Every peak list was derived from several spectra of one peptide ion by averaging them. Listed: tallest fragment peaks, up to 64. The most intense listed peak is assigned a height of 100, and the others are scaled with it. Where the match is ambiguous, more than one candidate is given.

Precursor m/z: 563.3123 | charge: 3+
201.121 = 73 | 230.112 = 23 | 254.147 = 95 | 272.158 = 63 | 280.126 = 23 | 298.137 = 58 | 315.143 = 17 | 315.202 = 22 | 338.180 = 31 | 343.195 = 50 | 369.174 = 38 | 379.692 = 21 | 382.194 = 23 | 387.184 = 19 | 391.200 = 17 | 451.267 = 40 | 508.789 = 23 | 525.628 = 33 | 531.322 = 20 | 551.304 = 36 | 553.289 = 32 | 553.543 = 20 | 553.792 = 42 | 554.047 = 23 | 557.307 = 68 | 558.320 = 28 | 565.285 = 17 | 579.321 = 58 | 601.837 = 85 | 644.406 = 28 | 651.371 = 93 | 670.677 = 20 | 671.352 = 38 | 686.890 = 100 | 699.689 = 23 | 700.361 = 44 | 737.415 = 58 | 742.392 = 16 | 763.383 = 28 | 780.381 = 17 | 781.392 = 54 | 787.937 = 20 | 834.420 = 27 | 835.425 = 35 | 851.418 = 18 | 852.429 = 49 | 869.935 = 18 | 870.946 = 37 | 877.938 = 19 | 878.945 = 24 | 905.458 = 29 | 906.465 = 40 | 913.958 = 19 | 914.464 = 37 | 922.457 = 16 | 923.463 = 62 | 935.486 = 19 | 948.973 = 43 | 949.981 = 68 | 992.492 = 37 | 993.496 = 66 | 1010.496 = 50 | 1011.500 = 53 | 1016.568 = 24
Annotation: {"531.322": "y_4", "644.406": "y_5", "1016.568": "y_8", "508.789": "y_8^2", "558.320": "y_9^2", "601.837": "y_10^2", "651.371": "y_11^2", "686.890": "y_12^2", "737.415": "y_13^2", "787.937": "y_14^2", "525.628": "y_14^3", "387.184": "b_4", "298.137": "b_3-H2O", "369.174": "b_4-H2O", "557.307": "precursor-H2O^3", "254.147": "TAV-H2O internal", "272.158": "TAV internal"}
Leading candidate: (ac)-ATTAVSVDEKLDKLR - 99%
Calculated monoisotopic mass: 1686.9152 Da | Bond coverage: 9 of 14 | Order taken from the database: D8-K10, D12-R15

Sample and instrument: This one is from Zea mays. Ion dissociation was performed by CID.